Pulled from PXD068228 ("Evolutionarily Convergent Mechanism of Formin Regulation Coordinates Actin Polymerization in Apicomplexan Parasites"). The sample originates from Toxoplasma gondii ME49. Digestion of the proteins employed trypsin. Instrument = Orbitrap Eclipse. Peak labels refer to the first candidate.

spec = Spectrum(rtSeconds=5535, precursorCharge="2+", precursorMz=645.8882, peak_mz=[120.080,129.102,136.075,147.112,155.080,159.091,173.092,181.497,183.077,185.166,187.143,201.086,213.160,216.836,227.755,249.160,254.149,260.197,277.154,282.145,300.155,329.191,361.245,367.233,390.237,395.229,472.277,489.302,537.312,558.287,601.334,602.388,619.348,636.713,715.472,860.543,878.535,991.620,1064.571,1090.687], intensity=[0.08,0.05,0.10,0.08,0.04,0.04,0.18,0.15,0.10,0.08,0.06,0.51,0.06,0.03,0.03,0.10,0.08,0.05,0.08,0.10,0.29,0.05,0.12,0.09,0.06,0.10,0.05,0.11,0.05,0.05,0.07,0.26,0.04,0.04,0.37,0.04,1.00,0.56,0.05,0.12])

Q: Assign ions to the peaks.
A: 147.11 is y1 +K | 260.20 is y2 +I | 361.25 is y3 +T | 489.30 is y4 +Q | 602.39 is y5 +L | 715.47 is y6 +L | 878.54 is y7 +Y | 991.62 is y8 +I | 1090.69 is y9 +V | 201.09 is b2 +EA | 300.16 is b3 +V | 129.10 is y1-H2O | 472.28 is y4-NH3 | 183.08 is b2-H2O | 282.15 is b3-H2O | 395.23 is b4-H2O | 558.29 is b5-H2O | 173.09 is a2 | 185.17 is int VI-CO | 213.16 is int VI | 249.16 is int IY-CO | 277.15 is int IY | 390.24 is int IYL | 136.08 is immonium Y

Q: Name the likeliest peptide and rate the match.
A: EAVIYLLQTIK
Confidence: 99%

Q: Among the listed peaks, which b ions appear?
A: b2 and b3.

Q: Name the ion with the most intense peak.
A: The peak at m/z 878.535 is the ion y7, which here means the last 7 residues (YLLQTIK), charge 1+.